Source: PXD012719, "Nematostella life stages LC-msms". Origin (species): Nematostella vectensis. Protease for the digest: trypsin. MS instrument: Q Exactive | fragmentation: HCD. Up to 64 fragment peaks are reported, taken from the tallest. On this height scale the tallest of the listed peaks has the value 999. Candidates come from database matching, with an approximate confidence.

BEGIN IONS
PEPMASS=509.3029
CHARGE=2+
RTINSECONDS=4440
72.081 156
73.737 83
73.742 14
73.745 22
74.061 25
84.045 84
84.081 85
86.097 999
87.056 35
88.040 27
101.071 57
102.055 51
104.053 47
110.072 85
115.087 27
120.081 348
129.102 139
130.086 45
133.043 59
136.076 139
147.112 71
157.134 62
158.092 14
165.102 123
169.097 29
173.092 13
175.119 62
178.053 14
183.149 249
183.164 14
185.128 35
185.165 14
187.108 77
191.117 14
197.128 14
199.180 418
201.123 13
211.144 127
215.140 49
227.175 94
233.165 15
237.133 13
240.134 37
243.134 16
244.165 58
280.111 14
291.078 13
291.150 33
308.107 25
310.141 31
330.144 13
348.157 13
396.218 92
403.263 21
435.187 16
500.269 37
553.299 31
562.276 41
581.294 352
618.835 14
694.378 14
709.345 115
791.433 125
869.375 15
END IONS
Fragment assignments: y1 = 147.112, y5 = 581.294, y5(2+) = 291.150, y6 = 694.378, y7 = 791.433, y7(2+) = 396.218, b2 = 227.175, y1-H2O = 129.102, y1-NH3 = 130.086, a2 = 199.180, internal IP-CO = 183.149, internal IP = 211.144, internal PSY-H2O = 330.144, internal PSY = 348.157, internal PSYS = 435.187, immonium K-NH3 = 84.081, immonium L/I = 86.097, immonium Y = 136.076
Sequence: IIPLPSYSK
Reliability: 95%
Modifications: none | Chemical formula: C49H80N10O13 | Calculated monoisotopic mass: 1016.5906 Da | Error: +0.6 ppm | Intensity explained: 58% | Bonds covered: 4 of 8 | From protein: Agmatine deiminase (NEMVEDRAFT_v1g246873, A7SR61) | Protein positions: 228-236